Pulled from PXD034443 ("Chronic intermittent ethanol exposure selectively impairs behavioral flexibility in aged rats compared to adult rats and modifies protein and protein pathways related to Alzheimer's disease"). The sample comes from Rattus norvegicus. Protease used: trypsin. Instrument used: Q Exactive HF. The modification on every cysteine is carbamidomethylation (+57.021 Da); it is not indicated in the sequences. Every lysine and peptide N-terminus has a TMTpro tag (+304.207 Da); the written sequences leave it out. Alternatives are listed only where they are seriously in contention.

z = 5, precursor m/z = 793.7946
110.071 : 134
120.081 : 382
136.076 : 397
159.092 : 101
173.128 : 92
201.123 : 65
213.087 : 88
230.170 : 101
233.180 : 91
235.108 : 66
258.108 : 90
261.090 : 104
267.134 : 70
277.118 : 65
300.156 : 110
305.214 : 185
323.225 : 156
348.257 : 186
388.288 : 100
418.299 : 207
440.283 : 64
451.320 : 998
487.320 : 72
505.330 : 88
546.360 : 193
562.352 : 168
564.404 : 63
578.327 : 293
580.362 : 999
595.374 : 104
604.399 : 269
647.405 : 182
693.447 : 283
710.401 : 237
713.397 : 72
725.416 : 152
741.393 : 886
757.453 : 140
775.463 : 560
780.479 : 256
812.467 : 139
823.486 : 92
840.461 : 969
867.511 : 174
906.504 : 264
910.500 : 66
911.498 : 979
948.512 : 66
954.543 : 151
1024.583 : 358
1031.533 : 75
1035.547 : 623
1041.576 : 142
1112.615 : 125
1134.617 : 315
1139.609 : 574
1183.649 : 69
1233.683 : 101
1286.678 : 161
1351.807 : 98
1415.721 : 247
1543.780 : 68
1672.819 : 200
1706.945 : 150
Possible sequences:
1. VTVPSCPSSPCSSVTSSTENLVPDYWIDGSK, 0.60
Assignments: 136.076 (immonium Y); 159.092 (immonium W); 305.214 (tag ion); 451.320 (y1); 487.320 (b2-18); 505.330 (b2); 595.374 (y3); 604.399 (b3); 710.401 (y4); 823.486 (y5); 948.512 (b6)